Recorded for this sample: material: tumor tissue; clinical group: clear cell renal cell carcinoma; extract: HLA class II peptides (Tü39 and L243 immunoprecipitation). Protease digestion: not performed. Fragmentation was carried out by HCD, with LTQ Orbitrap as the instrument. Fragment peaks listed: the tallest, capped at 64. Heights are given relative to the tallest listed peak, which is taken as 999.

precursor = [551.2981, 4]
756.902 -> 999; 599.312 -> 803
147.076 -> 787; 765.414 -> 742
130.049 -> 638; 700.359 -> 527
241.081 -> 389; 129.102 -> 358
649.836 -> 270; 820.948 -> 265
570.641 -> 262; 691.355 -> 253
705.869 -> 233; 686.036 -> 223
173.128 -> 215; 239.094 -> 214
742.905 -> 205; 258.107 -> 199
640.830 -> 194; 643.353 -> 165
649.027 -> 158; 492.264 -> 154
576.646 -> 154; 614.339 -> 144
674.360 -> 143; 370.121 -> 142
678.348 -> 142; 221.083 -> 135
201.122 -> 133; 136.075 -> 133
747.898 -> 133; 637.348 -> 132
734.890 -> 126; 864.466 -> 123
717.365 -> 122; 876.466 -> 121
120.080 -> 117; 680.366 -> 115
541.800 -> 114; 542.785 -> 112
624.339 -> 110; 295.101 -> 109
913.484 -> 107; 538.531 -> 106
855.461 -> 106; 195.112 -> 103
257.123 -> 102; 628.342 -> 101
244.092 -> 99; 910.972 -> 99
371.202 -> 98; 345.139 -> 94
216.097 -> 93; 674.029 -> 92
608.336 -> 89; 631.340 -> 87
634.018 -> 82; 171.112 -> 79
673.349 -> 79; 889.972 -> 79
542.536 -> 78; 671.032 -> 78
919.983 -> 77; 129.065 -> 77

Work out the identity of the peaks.
| m/z | ion |
|---|---|
| 129.065 | y1-H2O |
| 130.049 | y1-NH3 |
| 147.076 | y1 |
| 173.128 | internal SL-CO |
| 201.122 | internal SL |
| 216.097 | internal SQ |
| 257.123 | y2-H2O |
| 258.107 | y2-NH3 |
| 345.139 | y3-NH3 |
| 371.202 | b6²⁺ |
| 492.264 | b8²⁺ |
| 541.800 | b9²⁺ |
| 576.646 | b15³⁺ |
| 599.312 | b10²⁺ |
| 614.339 | b16³⁺ |
| 640.830 | b11-H2O²⁺ |
| 643.353 | b17³⁺ |
| 649.836 | b11²⁺ |
| 673.349 | y6-NH3 |
| 686.036 | b18³⁺ |
| 691.355 | b12-H2O²⁺ |
| 700.359 | b12²⁺ |
| 747.898 | b13-H2O²⁺ |
| 756.902 | b13²⁺ |
| 820.948 | b14²⁺ |
| 855.461 | b15-H2O²⁺ |
| 864.466 | b15²⁺ |

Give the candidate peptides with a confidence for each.
1. VVRDRDLEVDTTLKSLSQQ (high)

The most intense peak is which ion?
m/z: 756.902 | Ion: b13²⁺ | Description: the first 13 residues (VVRDRDLEVDTTL), charge 2+

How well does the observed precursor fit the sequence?
The m/z calculates to 551.2986, so the error is -0.9 ppm.